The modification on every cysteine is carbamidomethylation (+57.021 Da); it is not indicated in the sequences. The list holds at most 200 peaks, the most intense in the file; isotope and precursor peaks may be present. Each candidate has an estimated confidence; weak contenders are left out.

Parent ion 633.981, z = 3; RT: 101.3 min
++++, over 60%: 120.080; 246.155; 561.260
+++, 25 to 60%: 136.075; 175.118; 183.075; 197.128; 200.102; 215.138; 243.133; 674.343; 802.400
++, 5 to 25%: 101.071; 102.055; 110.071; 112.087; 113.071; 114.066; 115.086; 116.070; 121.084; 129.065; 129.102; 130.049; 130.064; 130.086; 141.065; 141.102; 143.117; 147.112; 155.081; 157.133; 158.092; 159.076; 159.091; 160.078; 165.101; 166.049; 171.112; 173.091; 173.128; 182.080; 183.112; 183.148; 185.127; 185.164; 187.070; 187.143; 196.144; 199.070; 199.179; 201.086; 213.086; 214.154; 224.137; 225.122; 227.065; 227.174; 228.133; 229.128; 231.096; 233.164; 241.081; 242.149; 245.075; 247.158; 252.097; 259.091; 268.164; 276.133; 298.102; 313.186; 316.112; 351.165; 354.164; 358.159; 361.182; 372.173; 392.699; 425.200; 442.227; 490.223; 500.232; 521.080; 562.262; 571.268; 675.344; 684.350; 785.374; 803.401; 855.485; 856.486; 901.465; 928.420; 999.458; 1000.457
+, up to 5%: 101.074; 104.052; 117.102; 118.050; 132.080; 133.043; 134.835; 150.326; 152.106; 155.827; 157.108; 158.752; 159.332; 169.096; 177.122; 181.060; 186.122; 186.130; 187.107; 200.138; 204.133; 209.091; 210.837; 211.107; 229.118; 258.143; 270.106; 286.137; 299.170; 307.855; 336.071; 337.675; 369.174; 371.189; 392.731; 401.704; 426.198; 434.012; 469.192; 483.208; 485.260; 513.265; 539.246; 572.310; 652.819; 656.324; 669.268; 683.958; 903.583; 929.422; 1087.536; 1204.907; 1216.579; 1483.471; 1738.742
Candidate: AQIEELEDAVQIAEDAR
Confidence in the match: high, 99%
Alternatives: none close
Modified residues: none | Chemical formula: C79H130N22O32 | Explained intensity: 62% | Backbone bonds with an ion: 15 of 16 | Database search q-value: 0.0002 | From protein: Myosin heavy chain, nonmuscle type 1, putative (Bma-nmy-1, A0A4E9EPB8)
Annotated peaks:
- y2+, 246.155
- y5+, 561.260
- y6+, 674.343
- y7+, 802.400
- b2+, 200.102
- y1+, 175.118
- IE internal, 243.133
- b2-NH3+, 183.075
- IE-CO internal, 215.138
- y4+, 490.223
- imm(E), 102.055
- imm(Q), 101.071
- y7-NH3+, 785.374
- y1-NH3+, 158.092
- y7+ isotope, 803.401
- y5+ isotope, 562.262
- y6+ isotope, 675.344
- QI internal, 242.149
- b9+, 999.458
- IEE internal, 372.173
- y2-NH3+, 229.128
- y3+, 361.182
- EDA internal, 316.112
- IEE-H2O internal, 354.164
- EE internal, 259.091
- imm(R-NH3), 112.087
- y8+, 901.465
- ED internal, 245.075
- IA-CO internal, 157.133
- b3+, 313.186
- EDA-H2O internal, 298.102
- y7-H2O++, 392.699
- DA-CO internal, 159.076
- DA internal, 187.070
- AE internal, 201.086
- AV internal, 171.112
- AV-CO internal, 143.117
- b9+ isotope, 1000.457
- b8+, 928.420
- AE-CO internal, 173.091
- QIEE internal, 500.232
- QI-CO internal, 214.154
- IA internal, 185.127
- y2+ isotope, 247.158
- EE-H2O internal, 241.081
- b4+, 442.227
- LED internal, 358.159
- VQ internal, 228.133
- IE-H2O internal, 225.122
- ED-H2O internal, 227.065
- b5+, 571.268
- b6+, 684.350
- EE-CO internal, 231.096
- b4-NH3+, 425.200
- b8+ isotope, 929.422
- DAV internal, 286.137
- QIE internal, 371.189
- y10+, 1087.536
- IEEL internal, 485.260
- y7++, 401.704
- y6++, 337.675
- AVQ internal, 299.170
- y11+, 1216.579
- VQ-CO internal, 200.138
- y1-H2O+, 157.108

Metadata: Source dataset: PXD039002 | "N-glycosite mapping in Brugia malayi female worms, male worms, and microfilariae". The sample derives from Brugia malayi. The peptides come from proteins digested with trypsin. Spectra from Q Exactive, fragmentation method HCD.